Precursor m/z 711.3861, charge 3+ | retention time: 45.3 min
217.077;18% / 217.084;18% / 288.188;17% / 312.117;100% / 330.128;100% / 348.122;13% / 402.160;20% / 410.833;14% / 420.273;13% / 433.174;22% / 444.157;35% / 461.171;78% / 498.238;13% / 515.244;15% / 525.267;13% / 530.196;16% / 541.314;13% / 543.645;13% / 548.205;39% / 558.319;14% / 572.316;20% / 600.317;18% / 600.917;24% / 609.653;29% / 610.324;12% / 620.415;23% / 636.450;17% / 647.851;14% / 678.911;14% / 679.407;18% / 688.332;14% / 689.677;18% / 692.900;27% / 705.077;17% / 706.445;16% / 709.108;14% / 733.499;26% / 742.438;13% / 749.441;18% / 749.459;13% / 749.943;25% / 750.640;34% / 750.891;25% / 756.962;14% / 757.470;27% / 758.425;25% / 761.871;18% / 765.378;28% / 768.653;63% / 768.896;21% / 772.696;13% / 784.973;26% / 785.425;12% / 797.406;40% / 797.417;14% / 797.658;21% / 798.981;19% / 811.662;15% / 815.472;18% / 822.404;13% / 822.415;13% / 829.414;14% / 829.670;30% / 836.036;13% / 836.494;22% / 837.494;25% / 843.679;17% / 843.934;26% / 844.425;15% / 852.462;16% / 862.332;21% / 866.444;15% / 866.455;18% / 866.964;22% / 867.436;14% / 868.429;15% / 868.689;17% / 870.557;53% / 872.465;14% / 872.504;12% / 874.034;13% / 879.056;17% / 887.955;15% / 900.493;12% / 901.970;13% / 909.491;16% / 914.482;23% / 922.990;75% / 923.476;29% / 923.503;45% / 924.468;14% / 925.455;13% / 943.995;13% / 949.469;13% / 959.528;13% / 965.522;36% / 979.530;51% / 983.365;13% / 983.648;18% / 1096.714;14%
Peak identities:
m/z 288.188: y3 +IVG
m/z 836.494: y16^2
m/z 959.528: y18^2 +DM
m/z 330.128: b3 +[+42.0106]-ATD
m/z 461.171: b4 +M
m/z 548.205: b5 +S
m/z 862.332: b8 +QGE
m/z 866.444: b16^2
m/z 922.990: b17^2 +L
m/z 979.530: b18^2 +I
m/z 312.117: b3-H2O
m/z 530.196: b5-H2O
m/z 914.482: b17-NH3^2
m/z 433.174: a4
m/z 348.122: internal TDM
m/z 402.160: internal SQGE
m/z 620.415: internal PKALPL
Likeliest peptide: [+42.0106]-ATDMSQGELIHPKALPLIVG
Assignment confidence: probable, 90%
Calculated monoisotopic mass: 2131.1347 Da
Bonds covered: 8 of 19
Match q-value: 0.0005
From protein: Heterochromatin protein 1-binding protein 3 (Hp1bp3, Q3TEA8)
Species: Mus musculus

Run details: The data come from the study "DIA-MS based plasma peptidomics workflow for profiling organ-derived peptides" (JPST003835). The biological source of the sample is Mus musculus. Sample conditions: material: kidney; extract: endogenous peptide extract. Peptides analyzed as is, no protease digest. The experiment used timsTOF HT as its mass spectrometer.